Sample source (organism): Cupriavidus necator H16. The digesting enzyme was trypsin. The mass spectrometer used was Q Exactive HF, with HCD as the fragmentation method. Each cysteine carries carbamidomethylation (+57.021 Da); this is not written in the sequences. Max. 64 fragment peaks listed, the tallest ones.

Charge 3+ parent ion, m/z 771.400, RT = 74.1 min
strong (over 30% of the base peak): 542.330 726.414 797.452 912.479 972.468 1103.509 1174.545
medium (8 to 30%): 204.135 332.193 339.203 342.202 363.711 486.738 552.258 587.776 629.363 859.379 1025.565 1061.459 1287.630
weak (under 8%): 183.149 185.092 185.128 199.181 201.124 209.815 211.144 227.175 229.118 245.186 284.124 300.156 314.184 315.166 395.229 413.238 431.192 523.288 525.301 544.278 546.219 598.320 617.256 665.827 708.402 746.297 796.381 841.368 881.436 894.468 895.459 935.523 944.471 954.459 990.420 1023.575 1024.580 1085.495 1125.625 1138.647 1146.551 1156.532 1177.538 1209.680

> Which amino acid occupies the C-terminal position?
Lysine [K].

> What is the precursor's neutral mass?
2311.178 Da, obtained as 3 × (m/z − 1.00728).

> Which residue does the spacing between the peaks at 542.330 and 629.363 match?
The residue mass of serine (S) is 87.032, which matches the gap of 87.033.

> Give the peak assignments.
204.135 = y2 +GK, 332.193 = y3 +Q, 542.330 = y5 +PL, 629.363 = y6 +S, 726.414 = y7 +P, 363.711 = y7^2, 797.452 = y8 +A, 912.479 = y9 +D, 1025.565 = y10 +L, 1138.647 = y11 +L, 1209.680 = y12 +A, 211.144 = b2 +LP, 544.278 = b5 +EGF, 859.379 = b8 +DAE, 972.468 = b9 +L, 1103.509 = b10 +M, 1174.545 = b11 +A, 1287.630 = b12 +L, 314.184 = y3-H2O, 315.166 = y3-NH3, 525.301 = y5-NH3, 708.402 = y7-H2O, 894.468 = y9-H2O, 895.459 = y9-NH3, 841.368 = b8-H2O, 954.459 = b9-H2O, 1085.495 = b10-H2O, 1156.532 = b11-H2O, 183.149 = a2, 944.471 = a9, 1146.551 = a11, 185.092 = PS internal, 185.128 = AL internal, 199.181 = LL-CO internal, 201.124 = LD-CO internal, 227.175 = LL internal, 229.118 = LD internal, 284.124 = PEG internal, 300.156 = LDA internal, 339.203 = PLQ internal, 342.202 = LLD internal, 395.229 = PSPL internal, 413.238 = ALLD internal, 431.192 = PEGF internal, 523.288 = PSPLQ internal, 546.219 = PEGFD internal, 617.256 = PEGFDA internal

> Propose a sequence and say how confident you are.
LPEGFDAELMALLDAPSPLQGK (0.98)

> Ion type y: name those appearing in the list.
y2, y3, y5, y6, y7, y8, y9, y10, y11 and y12.

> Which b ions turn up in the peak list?
b2, b5, b8, b9, b10, b11 and b12.

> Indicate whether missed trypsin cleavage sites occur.
None.